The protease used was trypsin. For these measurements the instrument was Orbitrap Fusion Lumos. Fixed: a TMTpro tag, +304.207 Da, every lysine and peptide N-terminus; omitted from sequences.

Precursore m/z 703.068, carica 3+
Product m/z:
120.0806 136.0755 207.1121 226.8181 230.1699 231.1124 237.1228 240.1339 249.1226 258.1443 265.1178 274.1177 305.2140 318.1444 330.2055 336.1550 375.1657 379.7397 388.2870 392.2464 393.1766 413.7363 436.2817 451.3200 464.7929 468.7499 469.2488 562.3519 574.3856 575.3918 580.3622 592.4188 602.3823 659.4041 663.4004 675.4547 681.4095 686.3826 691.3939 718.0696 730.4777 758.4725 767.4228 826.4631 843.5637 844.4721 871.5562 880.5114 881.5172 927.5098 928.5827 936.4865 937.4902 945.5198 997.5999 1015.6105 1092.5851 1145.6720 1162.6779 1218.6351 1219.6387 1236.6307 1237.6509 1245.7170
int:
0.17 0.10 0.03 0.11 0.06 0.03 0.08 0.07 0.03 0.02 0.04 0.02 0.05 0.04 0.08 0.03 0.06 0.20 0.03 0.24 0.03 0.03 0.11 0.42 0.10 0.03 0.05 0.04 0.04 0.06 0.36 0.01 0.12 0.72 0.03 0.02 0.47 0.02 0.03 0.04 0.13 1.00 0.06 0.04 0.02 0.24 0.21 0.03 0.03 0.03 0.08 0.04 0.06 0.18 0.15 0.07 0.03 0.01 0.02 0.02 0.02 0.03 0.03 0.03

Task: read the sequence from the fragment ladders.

The 3+ precursor ion, m/z 703.068, has neutral mass 2106.182 Da.

The y ladder begins at 19.018 (water plus a proton) and is read from the C-terminus:
y1 451.3200: +432.3022 = K(+304.21)
y2 580.3622: +129.0422 = E
y3 681.4095: +101.0473 = T
y4 844.4721: +163.0626 = Y
y5 945.5198: +101.0477 = T
y6 1092.5851: +147.0653 = F
y8 1236.6307: +144.0456 = maybe G + S; order not shown
From the last y ion to the intact peptide (MH+): 870.56 = a gap, left open

b series, N-terminal end first, starting from the mass of a proton (1.007):
b1 392.2464: +391.2391 = S with the terminal +304.21
b3 602.3823: +210.1359 = maybe L/I + P; order not shown
b4 659.4041: +57.0218 = G
b5 758.4725: +99.0684 = V
b6 871.5562: +113.0837 = L/I
b7 928.5827: +57.0265 = G
b8 1015.6105: +87.0278 = S
b9 1162.6779: +147.0674 = F

Sequence with mass gaps: S<210.1359>GVLGSFTYTEK. Any L could be I.

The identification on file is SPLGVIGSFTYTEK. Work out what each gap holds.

PL accounts for the 210.1359 gap (calc. 210.137).
Total: 2106.186 Da calculated, 2106.182 Da from the precursor.

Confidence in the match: 99%
Ions assigned:
758.4725 b5
659.4041 b4
681.4095 y3
451.3200 y1
580.3622 y2
392.2464 b1
844.4721 y4
871.5562 b6
945.5198 y5
120.0806 immonium F
997.5999 b8-18
730.4777 a5
602.3823 b3
136.0755 immonium Y
928.5827 b7
237.1228 TY-28 internal
240.1339 IGS-18 internal
1015.6105 b8
305.2140 intact tag
265.1178 TY internal
562.3519 y2-18
574.3856 a3
318.1444 SFT-18 internal
826.4631 y4-18
1245.7170 b10-18
336.1550 SFT internal
249.1226 FT internal
663.4004 y3-18
393.1766 GSFT internal
231.1124 FT-18 internal
413.7363 y4-18^2
1092.5851 y6
1236.6307 y8
927.5098 y5-18
258.1443 IGS internal
1219.6387 y8-18 13C
843.5637 a6
1162.6779 b9
1218.6351 y8-18